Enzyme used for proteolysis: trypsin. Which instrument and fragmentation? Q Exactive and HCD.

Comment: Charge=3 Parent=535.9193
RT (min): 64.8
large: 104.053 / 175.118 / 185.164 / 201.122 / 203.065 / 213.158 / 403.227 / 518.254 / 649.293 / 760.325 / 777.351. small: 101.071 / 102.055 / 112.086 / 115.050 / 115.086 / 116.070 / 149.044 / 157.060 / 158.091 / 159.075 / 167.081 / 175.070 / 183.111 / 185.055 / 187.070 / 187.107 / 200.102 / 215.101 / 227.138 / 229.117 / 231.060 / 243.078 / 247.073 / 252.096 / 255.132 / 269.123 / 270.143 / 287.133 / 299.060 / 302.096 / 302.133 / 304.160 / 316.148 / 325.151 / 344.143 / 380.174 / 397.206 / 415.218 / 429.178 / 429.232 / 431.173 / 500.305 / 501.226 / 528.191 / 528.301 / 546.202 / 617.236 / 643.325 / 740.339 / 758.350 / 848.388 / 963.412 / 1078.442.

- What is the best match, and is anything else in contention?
    LVSDLDDAQMDVER - confident

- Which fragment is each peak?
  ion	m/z
a2	185.164
y5	649.293
y4	518.254
y3	403.227
y1	175.118
b2	213.158
imm. M	104.053
y6-NH3	760.325
int DL-CO	201.122
int SD	203.065
y6	777.351
int VS	187.107
b7	758.350
imm. Q	101.071
int DL	229.117
int DLD	344.143
y2	304.160
y5-H2O++	316.148
y2-NH3	287.133
y6-H2O++	380.174
int DD	231.060
y7	848.388
int MD	247.073
int SDLD	431.173
y1-NH3	158.091
b4	415.218
y9	1078.442
int DA-CO	159.075
int DDA	302.096
int AQ	200.102
y8	963.412
b5	528.301
int SD-CO	175.070
int DV	215.101
int VSD	302.133
a5	500.305
int DA	187.070
imm. R-NH3	112.086
y5++	325.151
b7-H2O	740.339
b6	643.325
y4-NH3	501.226
b4-H2O	397.206
imm. E	102.055
int SD-H2O	185.055

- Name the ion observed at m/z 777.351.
  The ion y6 accounts for m/z 777.351: the last 6 residues (QMDVER), charge 1+.